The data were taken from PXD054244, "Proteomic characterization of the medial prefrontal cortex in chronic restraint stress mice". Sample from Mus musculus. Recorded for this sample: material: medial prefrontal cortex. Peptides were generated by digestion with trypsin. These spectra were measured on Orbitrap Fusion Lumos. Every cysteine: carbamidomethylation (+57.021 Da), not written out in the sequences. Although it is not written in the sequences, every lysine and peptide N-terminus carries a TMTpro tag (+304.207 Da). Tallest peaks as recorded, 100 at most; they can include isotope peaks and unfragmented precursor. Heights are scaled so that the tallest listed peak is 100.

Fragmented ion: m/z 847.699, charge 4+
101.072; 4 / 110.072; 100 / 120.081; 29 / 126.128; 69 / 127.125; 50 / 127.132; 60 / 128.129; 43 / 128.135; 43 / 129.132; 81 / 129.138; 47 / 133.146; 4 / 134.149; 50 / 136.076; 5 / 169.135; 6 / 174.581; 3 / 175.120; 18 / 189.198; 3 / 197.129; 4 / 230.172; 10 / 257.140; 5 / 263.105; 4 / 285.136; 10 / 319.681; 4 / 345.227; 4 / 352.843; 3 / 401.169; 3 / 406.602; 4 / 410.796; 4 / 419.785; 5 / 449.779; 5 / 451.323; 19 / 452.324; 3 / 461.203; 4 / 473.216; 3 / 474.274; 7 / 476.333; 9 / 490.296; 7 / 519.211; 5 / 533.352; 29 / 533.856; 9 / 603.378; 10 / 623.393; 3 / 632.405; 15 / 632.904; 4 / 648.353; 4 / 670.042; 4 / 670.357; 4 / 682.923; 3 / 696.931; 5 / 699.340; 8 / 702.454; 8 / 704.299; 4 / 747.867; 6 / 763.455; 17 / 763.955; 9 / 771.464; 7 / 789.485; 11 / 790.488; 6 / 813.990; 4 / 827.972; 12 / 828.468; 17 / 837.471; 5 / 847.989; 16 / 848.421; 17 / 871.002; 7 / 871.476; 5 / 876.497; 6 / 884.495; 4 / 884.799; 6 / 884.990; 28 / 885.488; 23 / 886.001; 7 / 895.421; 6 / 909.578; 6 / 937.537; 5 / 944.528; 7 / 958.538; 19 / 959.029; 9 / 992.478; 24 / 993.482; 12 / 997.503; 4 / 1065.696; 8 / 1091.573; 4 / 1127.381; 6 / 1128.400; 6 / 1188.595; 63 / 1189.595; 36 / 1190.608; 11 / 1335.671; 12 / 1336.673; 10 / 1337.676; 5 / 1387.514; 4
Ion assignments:
mz,ion
175.120,y1
474.274,y4
895.421,y7
992.478,y8
1188.595,y10
1335.671,y11
419.785,b2^2
476.333,b3^2
1065.696,b4
533.352,b4^2
632.405,b6^2
763.455,b8^2
827.972,b9^2
884.990,b10^2
958.538,b11^2
623.393,b6-H2O^2
696.931,b7-H2O^2
876.497,b10-NH3^2
1091.573,b13-H2O^2
169.135,PV-CO internal
197.129,PV internal
257.140,FH-CO internal
263.105,FD internal
285.136,FH internal
461.203,PTFD internal
519.211,PYEE internal
110.072,immonium H
120.081,immonium F
136.076,immonium Y
126.128,tag reporter
127.125,tag reporter
127.132,tag reporter
128.129,tag reporter
128.135,tag reporter
129.132,tag reporter
129.138,tag reporter
133.146,tag reporter
134.149,tag reporter
533.856,b4^2 M+1
632.904,b6^2 M+1
763.955,b8^2 M+1
828.468,b9^2 M+1
885.488,b10^2 M+1
993.482,y8 M+1
1189.595,y10 M+1
1190.608,y10 M+2
1336.673,y11 M+1
1337.676,y11 M+2
Leading candidate: KTLNPTFDENFHFPVPYEELADR 99%
Calculated monoisotopic mass: 3386.7432 Da
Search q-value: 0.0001
Protein: Synaptotagmin-6 (Syt6, Q9R0N8)
Order not shown by the fragments: K1-T2, P5-T6, F7-D8, P14-V15, Y17-E19, L20-D22